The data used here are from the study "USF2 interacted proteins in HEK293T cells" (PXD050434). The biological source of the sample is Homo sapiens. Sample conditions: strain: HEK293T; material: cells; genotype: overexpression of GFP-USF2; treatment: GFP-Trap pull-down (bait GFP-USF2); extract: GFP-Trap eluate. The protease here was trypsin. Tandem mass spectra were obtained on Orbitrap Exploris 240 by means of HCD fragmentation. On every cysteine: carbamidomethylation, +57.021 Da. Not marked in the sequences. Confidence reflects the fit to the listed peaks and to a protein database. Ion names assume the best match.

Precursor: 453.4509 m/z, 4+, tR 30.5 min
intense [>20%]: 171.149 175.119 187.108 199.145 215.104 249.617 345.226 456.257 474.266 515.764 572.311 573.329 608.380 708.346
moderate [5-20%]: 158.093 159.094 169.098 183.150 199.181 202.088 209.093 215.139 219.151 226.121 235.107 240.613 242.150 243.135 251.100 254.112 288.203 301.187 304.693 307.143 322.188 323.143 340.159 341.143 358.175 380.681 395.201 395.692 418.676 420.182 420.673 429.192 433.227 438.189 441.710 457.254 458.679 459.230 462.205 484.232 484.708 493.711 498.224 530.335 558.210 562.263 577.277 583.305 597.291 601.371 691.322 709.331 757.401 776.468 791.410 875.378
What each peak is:
y1-NH3+	158.093
y1+	175.119
b2-NH3+	226.121
b4-NH3++	235.107
y4-H2O++	240.613
y4++	249.617
y2+	288.203
b3-H2O+	340.159
b3-NH3+	341.143
y3+	345.226
b3+	358.175
y6++	380.681
y7-H2O++	429.192
y7++	438.189
y8-H2O++	493.711
y4+	498.224
y5+	597.291
y7+	875.378
ID: NKDQGTYEDYVEGLR, carrying an aluminium ion in place of three protons (+23.958 Da) at an undetermined site, 0.90
Species: Homo sapiens
Precursor neutral mass: 1809.774 Da